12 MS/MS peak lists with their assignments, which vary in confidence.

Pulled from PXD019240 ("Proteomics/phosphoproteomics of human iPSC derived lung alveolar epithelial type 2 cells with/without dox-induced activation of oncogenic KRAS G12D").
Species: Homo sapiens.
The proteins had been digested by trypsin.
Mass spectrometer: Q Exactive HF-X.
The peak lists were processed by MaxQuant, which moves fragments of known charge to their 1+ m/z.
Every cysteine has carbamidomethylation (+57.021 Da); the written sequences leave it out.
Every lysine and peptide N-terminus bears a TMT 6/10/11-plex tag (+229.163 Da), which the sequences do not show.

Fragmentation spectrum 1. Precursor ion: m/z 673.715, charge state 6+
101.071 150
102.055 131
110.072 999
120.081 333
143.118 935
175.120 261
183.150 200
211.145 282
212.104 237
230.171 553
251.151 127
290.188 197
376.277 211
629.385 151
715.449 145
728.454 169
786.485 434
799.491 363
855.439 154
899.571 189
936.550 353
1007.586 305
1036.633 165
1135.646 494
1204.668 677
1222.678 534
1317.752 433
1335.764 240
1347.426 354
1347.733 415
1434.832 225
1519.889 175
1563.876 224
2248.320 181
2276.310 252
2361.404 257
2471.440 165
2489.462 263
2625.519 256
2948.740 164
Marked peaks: 175.120 = y1, 715.449 = y6, 786.485 = y7, 899.571 = y8, 1036.633 = y9, 629.385 = b5, 728.454 = b6, 799.491 = b7, 936.550 = b8, 1007.586 = b9, 1135.646 = b10, 1222.678 = b11, 1335.764 = b12, 1434.832 = b13, 1563.876 = b14, 1204.668 = b11-H2O, 1317.752 = b12-H2O, 212.104 = int(PN), 251.151 = int(HL), 101.071 = imm(Q), 102.055 = imm(E), 110.072 = imm(H), 230.171 = tag ion
Candidate peptides:
1. GSLAAVAHAQSLVEAQPNVDKLVEDHLAVQSLIR (good)

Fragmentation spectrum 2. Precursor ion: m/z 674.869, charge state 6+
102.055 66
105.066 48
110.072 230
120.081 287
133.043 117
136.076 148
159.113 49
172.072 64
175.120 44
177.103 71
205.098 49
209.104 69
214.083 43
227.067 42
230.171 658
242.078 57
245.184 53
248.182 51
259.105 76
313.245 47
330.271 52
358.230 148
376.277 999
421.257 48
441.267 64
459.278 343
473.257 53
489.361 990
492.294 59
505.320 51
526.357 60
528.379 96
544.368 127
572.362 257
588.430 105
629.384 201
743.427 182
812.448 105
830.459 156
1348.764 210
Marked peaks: 376.277 = y1, 489.361 = y2, 245.184 = y2^2+, 588.430 = y3, 358.230 = b1, 459.278 = b2, 572.362 = b3, 629.384 = b4, 743.427 = b5, 830.459 = b6, 441.267 = b2-H2O, 812.448 = b6-H2O, 544.368 = a3, 172.072 = int(GN), 177.103 = int(GF-CO), 205.098 = int(GF), 209.104 = int(HA), 259.105 = int(GNS), 421.257 = int(GLIH), 102.055 = imm(E), 110.072 = imm(H), 120.081 = imm(F), 133.043 = imm(C(cam)), 230.171 = tag ion
Candidate peptides:
1. QTIGNSCGTIGLIHAVANNQDKLGFEDGSVLK (good)

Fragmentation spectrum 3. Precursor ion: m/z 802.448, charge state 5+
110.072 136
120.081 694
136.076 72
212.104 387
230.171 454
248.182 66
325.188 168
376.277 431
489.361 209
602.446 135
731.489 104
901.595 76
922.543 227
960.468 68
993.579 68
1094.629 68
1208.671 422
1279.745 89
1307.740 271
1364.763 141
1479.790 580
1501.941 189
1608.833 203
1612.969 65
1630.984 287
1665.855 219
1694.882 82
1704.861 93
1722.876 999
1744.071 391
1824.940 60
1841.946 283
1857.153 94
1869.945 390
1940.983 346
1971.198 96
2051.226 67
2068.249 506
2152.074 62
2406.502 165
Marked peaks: 376.277 = y1, 489.361 = y2, 602.446 = y3, 731.489 = y4, 901.595 = y6, 1501.941 = y9, 1630.984 = y10, 1744.071 = y11, 1857.153 = y12, 1971.198 = y13, 2068.249 = y14, 922.543 = b4, 993.579 = b5, 1094.629 = b6, 1208.671 = b7, 1307.740 = b8, 1364.763 = b9, 1479.790 = b10, 1608.833 = b11, 1665.855 = b12, 1722.876 = b13, 1869.945 = b14, 1940.983 = b15, 2152.074 = b17, 1612.969 = y10-H2O, 2051.226 = y14-NH3, 1704.861 = b13-H2O, 1694.882 = b26-H2O^2+, 1279.745 = a8, 1841.946 = a14, 212.104 = int(PN), 325.188 = int(PNI), 120.081 = imm(F), 136.076 = imm(Y), 230.171 = tag ion
Candidate peptides:
1. YGKDATNVGDEGGFAPNILENKEGLELLK (firm)

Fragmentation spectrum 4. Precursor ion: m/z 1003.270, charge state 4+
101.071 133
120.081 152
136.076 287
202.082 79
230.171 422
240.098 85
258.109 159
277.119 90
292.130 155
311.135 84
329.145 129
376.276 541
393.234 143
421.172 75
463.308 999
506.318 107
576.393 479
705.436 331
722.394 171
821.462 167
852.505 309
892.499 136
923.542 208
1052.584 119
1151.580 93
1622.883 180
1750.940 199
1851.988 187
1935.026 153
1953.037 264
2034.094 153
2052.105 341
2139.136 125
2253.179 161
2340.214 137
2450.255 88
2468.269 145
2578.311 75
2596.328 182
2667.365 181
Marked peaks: 376.276 = y1, 463.308 = y2, 576.393 = y3, 705.436 = y4, 852.505 = y5, 923.542 = y6, 1052.584 = y7, 393.234 = b1, 506.318 = b2, 722.394 = b4, 821.462 = b5, 892.499 = b6, 1151.580 = b9, 1622.883 = b11, 1750.940 = b12, 1851.988 = b13, 1953.037 = b14, 2052.105 = b15, 2139.136 = b16, 2253.179 = b17, 2340.214 = b18, 2468.269 = b19, 2596.328 = b20, 2667.365 = b21, 1935.026 = b14-H2O, 2034.094 = b15-H2O, 2450.255 = b19-H2O, 2578.311 = b20-H2O, 202.082 = int(SN), 240.098 = int(QE-H2O), 258.109 = int(QE), 277.119 = int(FE), 292.130 = int(YQ), 311.135 = int(QEA-H2O), 329.145 = int(QEA), 421.172 = int(YQE), 101.071 = imm(Q), 120.081 = imm(F), 136.076 = imm(Y), 230.171 = tag ion
Candidate peptides:
1. YLSEVASGDNKQTTVSNSQQAYQEAFEISK (firm)

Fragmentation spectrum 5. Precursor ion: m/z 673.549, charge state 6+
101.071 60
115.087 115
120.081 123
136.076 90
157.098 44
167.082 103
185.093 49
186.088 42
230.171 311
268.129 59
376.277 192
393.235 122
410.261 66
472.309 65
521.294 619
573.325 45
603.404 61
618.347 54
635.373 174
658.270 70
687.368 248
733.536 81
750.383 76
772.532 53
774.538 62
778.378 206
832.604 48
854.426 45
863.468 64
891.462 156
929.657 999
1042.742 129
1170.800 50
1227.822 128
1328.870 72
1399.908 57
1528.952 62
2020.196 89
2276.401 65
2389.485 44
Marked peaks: 376.277 = y1, 733.536 = y2, 832.604 = y3, 929.657 = y4, 1042.742 = y5, 1170.800 = y6, 1227.822 = y7, 1328.870 = y8, 1399.908 = y9, 1528.952 = y10, 2276.401 = y14, 2389.485 = y15, 393.235 = b1, 521.294 = b2, 618.347 = b3, 778.378 = b4, 891.462 = b5, 750.383 = a4, 863.468 = a5, 157.098 = int(PS-CO), 167.082 = int(PS-H2O), 185.093 = int(PS), 186.088 = int(GQ), 472.309 = int(NK), 635.373 = int(NKY), 658.270 = int(PSTQED), 101.071 = imm(Q), 136.076 = imm(Y), 230.171 = tag ion
Candidate peptides:
1. YQPCLPSTQEDVINKYLEATGQLPVKK (firm)

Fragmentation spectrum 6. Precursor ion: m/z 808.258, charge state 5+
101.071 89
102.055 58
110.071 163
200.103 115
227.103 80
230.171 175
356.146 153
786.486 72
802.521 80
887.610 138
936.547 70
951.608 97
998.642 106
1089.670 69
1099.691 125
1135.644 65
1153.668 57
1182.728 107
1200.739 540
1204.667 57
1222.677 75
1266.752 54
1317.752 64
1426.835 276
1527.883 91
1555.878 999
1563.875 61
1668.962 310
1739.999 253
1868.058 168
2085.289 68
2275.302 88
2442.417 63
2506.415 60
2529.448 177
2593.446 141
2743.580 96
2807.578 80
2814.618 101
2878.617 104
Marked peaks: 786.486 = y7, 2275.302 = y18, 936.547 = b8, 1135.644 = b10, 1222.677 = b11, 1563.875 = b14, 1204.667 = b11-H2O, 1317.752 = b12-H2O, 101.071 = imm(Q), 102.055 = imm(E), 110.071 = imm(H), 230.171 = tag ion
Candidate peptides:
1. GSLAAVAHAQSLVEAQPNVDKLVEDHLAVQSLIR (tentative)

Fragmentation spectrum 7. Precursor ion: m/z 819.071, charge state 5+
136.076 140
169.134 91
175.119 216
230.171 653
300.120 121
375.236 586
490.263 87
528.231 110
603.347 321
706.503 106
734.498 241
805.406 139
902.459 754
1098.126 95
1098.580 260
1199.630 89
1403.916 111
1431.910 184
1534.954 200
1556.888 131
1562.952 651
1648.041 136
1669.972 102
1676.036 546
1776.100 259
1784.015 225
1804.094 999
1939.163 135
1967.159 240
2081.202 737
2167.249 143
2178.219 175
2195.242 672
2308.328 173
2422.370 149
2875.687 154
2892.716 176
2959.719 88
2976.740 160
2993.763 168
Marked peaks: 175.119 = y1, 375.236 = y3, 490.263 = y4, 603.347 = y5, 805.406 = y7, 902.459 = y8, 1098.580 = y10, 1199.630 = y11, 1556.888 = y12, 1669.972 = y13, 1784.015 = y14, 734.498 = b2, 1431.910 = b6, 1562.952 = b7, 1676.036 = b8, 1804.094 = b9, 1967.159 = b10, 2081.202 = b11, 2195.242 = b12, 1098.126 = b12^2+, 2308.328 = b13, 2422.370 = b14, 2892.716 = b16, 2993.763 = b17, 2178.219 = b12-NH3, 2875.687 = b16-NH3, 2976.740 = b17-NH3, 706.503 = a2, 1403.916 = a6, 1534.954 = a7, 1648.041 = a8, 1776.100 = a9, 1939.163 = a10, 2167.249 = a12, 300.120 = int(PSD), 528.231 = int(PSDID), 136.076 = imm(Y), 230.171 = tag ion
Candidate peptides:
1. FKPGKWMIQYNNLNLKTPVPSDIDISR (firm)

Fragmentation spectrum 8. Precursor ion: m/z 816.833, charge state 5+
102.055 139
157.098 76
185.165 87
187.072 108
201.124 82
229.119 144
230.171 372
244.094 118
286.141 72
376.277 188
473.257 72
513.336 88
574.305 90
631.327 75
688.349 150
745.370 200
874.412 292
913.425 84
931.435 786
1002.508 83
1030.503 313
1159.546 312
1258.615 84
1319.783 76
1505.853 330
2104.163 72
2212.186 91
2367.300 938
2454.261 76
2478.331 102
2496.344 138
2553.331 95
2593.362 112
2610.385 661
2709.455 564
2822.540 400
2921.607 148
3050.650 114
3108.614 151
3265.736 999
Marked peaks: 376.277 = y1, 513.336 = y2, 1319.783 = y7, 1505.853 = y9, 2367.300 = y14, 2496.344 = y15, 2610.385 = y16, 2709.455 = y17, 2822.540 = y18, 2921.607 = y19, 3050.650 = y20, 473.257 = b2, 574.305 = b3, 631.327 = b4, 688.349 = b5, 745.370 = b6, 874.412 = b7, 931.435 = b8, 1030.503 = b9, 1159.546 = b10, 1258.615 = b11, 2478.331 = y15-H2O, 2593.362 = y16-NH3, 913.425 = b8-H2O, 1002.508 = a9, 157.098 = int(GV), 187.072 = int(GE), 201.124 = int(VE-CO), 229.119 = int(VE), 244.094 = int(NE), 286.141 = int(EGV), 102.055 = imm(E), 230.171 = tag ion
Candidate peptides:
1. NETGGGEGVEVLVNEPYEKDGEKGQYTHK (firm)

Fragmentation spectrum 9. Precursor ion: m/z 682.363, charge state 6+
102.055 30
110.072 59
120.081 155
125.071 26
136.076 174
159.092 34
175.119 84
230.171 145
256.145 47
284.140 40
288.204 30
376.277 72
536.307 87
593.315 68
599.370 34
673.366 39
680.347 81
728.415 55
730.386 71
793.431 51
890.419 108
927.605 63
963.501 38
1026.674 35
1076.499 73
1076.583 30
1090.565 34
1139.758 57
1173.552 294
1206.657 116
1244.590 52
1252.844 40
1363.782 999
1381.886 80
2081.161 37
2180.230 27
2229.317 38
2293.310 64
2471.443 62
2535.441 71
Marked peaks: 376.277 = y1, 536.307 = y2, 673.366 = y3, 730.386 = y4, 890.419 = y5, 1076.499 = y6, 1173.552 = y7, 1244.590 = y8, 593.315 = b3, 680.347 = b4, 793.431 = b5, 2081.161 = b12, 2180.230 = b13, 2293.310 = b14, 2535.441 = b16, 1090.565 = b8-CH4SO, 2229.317 = b14-CH4SO, 2471.443 = b16-CH4SO, 256.145 = int(PW-CO), 284.140 = int(PW), 927.605 = int(DPKK), 1026.674 = int(PKKDV), 1139.758 = int(PKKDVL), 102.055 = imm(E), 110.072 = imm(H), 120.081 = imm(F), 136.076 = imm(Y), 159.092 = imm(W), 230.171 = tag ion
Candidate peptides:
1. TFDSIVM(+15.99)DPKKDVLIEFYAPWCGHCK (firm)

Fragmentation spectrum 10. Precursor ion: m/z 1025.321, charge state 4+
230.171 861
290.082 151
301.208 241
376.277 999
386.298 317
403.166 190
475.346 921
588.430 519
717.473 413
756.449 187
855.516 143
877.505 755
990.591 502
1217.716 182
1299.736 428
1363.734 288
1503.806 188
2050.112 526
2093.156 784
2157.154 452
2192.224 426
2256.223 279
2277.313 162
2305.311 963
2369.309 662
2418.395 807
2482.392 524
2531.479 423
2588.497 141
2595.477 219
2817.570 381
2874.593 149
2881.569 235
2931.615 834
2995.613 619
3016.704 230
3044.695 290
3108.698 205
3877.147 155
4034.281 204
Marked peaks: 376.277 = y1, 475.346 = y2, 588.430 = y3, 717.473 = y4, 877.505 = y5, 990.591 = y6, 1217.716 = y9, 1503.806 = y13, 301.208 = b1, 1363.734 = b9, 2157.154 = b14, 2256.223 = b15, 2369.309 = b16, 2482.392 = b17, 2595.477 = b18, 2881.569 = b22, 2995.613 = b24, 3108.698 = b25, 1299.736 = b9-CH4SO, 2093.156 = b14-CH4SO, 2192.224 = b15-CH4SO, 2305.311 = b16-CH4SO, 2418.395 = b17-CH4SO, 2531.479 = b18-CH4SO, 2588.497 = b19-CH4SO, 2817.570 = b22-CH4SO, 2874.593 = b23-CH4SO, 2931.615 = b24-CH4SO, 3044.695 = b25-CH4SO, 386.298 = a2, 290.082 = int(CE), 403.166 = int(LCE), 230.171 = tag ion
Candidate peptides:
1. AIM(+15.99)GSGKEDYTGKDVLILGGGDGGILCEIVK (firm)

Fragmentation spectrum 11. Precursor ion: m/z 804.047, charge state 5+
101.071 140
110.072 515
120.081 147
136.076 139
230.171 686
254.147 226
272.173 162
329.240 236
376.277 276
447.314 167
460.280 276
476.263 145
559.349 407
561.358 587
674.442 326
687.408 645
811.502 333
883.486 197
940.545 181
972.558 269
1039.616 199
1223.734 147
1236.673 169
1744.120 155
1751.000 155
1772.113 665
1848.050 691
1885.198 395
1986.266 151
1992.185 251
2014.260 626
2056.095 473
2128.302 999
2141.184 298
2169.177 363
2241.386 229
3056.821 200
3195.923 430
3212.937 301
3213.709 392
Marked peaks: 376.277 = y1, 447.314 = y2, 561.358 = y3, 674.442 = y4, 811.502 = y5, 940.545 = y6, 1039.616 = y7, 1223.734 = y9, 1751.000 = y14, 1848.050 = y15, 329.240 = b1, 460.280 = b2, 559.349 = b3, 687.408 = b4, 2056.095 = b15, 2169.177 = b16, 972.558 = y16-NH3^2+, 2141.184 = a16, 101.071 = imm(Q), 110.072 = imm(H), 230.171 = tag ion
Candidate peptides:
1. VMVQINTSGEESKHGLPPSETIAIVEHINAK (firm)

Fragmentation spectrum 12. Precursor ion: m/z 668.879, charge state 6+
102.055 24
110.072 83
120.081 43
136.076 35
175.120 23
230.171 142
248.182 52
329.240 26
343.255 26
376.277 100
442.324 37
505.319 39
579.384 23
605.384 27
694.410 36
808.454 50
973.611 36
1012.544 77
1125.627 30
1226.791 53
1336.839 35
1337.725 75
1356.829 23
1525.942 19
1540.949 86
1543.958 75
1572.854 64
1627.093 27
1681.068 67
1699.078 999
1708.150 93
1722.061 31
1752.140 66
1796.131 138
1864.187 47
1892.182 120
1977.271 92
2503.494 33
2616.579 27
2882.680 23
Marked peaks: 376.277 = y1, 505.319 = y2, 329.240 = b1, 442.324 = b2, 2503.494 = b17, 2616.579 = b18, 2882.680 = b20, 102.055 = imm(E), 110.072 = imm(H), 136.076 = imm(Y), 230.171 = tag ion
Candidate peptides:
1. VIVGGSSEYKINNKVVQLHEYSEELEK (good)